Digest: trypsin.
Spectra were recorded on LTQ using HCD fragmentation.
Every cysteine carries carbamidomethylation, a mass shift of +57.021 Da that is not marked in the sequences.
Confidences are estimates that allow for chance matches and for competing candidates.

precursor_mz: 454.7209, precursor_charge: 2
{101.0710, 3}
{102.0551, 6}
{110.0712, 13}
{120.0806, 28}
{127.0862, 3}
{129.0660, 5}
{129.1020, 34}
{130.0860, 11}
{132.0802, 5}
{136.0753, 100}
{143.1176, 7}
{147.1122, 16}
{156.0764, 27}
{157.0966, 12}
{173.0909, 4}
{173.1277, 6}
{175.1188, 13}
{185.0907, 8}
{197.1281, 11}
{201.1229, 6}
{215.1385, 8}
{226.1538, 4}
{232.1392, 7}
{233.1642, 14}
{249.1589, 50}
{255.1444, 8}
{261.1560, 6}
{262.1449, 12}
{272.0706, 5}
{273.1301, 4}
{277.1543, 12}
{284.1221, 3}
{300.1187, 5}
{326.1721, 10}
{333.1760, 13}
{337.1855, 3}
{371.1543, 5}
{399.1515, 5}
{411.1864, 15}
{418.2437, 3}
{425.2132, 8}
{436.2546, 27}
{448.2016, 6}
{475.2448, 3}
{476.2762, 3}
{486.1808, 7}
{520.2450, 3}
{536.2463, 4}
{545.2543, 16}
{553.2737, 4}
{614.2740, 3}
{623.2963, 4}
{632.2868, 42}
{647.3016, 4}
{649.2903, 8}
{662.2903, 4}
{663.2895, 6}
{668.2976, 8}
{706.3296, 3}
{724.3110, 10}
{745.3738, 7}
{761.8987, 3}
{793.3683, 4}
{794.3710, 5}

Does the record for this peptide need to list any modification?
No, there is none to report.

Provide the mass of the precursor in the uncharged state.
Using (m/z − 1.00728) × 2, the mass is 907.427 Da.

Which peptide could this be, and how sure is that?
1. YLSPDADK | 99%

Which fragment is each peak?
136.0753 Imm-Y; 249.1589 a2; 632.2868 y6; 129.1020 y1-H2O; 545.2543 y5; 147.1122 y1; 333.1760 y3; 277.1543 b2; 157.0966 int(SP-CO); 130.0860 y1-NH3; 185.0907 int(SP); 745.3738 y7; 173.1277 int(LS-CO); 201.1229 int(LS); 448.2016 y4; 399.1515 int(PDAD); 300.1187 int(SPD); 371.1543 int(SPDA); 647.3016 b6; 273.1301 y5 2+; 284.1221 int(PDA); 614.2740 y6-H2O